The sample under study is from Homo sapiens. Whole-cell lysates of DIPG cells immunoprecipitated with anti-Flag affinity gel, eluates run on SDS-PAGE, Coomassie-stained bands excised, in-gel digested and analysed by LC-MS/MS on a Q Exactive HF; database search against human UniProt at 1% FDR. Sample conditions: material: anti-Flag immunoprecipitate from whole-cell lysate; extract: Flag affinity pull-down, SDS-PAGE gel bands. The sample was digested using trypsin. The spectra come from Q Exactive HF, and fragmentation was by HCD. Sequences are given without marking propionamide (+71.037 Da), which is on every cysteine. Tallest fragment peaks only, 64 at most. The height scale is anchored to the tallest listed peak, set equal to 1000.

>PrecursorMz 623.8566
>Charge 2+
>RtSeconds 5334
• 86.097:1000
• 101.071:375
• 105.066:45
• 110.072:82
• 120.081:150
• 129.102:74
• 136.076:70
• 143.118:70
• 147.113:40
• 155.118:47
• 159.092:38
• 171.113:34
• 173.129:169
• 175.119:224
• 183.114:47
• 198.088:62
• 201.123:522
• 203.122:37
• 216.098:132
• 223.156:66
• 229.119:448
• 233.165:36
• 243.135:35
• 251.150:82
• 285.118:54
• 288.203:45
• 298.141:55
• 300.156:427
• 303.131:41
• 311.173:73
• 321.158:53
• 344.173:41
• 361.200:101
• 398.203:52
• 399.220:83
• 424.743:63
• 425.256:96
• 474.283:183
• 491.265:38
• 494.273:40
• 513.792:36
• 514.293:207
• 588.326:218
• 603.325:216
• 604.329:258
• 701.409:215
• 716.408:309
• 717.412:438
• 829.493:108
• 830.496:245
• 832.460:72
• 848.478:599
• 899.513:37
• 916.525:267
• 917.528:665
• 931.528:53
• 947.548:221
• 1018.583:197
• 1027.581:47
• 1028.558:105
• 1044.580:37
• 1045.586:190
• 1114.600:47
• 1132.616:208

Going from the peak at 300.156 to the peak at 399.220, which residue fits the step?
The difference is 99.064, which corresponds to valine (V), residue mass 99.068.

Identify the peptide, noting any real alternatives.
#1 DLAVFLYHLR (very strong)

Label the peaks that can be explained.
175.12 = y1 | 288.20 = y2 | 588.33 = y4 | 701.41 = y5 | 848.48 = y6 | 424.74 = y6^2 | 947.55 = y7 | 1018.58 = y8 | 229.12 = b2 | 300.16 = b3 | 399.22 = b4 | 201.12 = a2 | 143.12 = internal AV-28 | 171.11 = internal AV | 223.16 = internal HL-28 | 251.15 = internal HL | 86.10 = imm(L/I) | 110.07 = imm(H) | 120.08 = imm(F) | 136.08 = imm(Y)